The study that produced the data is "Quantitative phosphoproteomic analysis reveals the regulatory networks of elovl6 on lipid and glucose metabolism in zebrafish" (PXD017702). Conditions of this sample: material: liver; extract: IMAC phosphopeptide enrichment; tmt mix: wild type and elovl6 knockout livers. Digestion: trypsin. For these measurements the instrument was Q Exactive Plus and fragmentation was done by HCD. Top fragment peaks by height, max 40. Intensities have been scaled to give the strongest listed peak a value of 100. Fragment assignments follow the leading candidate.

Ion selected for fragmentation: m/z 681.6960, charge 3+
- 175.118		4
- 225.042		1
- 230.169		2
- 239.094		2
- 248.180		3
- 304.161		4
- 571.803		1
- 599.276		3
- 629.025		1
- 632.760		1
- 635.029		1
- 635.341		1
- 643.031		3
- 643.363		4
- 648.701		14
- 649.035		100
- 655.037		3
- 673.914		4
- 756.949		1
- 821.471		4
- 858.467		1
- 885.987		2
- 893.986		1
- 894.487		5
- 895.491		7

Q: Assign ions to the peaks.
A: y1 +R = 175.118 | y2 +E = 304.161 | b6^2 = 673.914 | y5-98 = 599.276 | y8-98^2 = 571.803 | b8-98^2 = 756.949 | b9-98^2 = 821.471 | b10-98^2 = 885.987 | p-98^3 = 649.035 | whole tag = 230.169

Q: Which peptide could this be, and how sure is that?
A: (+229.16)-SK(+229.16)EGK(+229.16)EPS(+79.97)EER
Match confidence: 99%
Runners-up: none

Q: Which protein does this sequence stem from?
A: Pre-mRNA 3'-end-processing factor FIP1 (fip1l1, Q5XJD3), residues 549 to 559; it is shared, with other genes numbering 1.

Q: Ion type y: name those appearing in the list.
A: y1 and y2.

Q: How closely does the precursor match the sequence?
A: The m/z should be 681.6957 in theory, so the error is +0.4 ppm.

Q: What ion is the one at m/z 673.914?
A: m/z 673.914 is identified as b6^2, representing the first 6 residues (SKEGKE), charge 2+.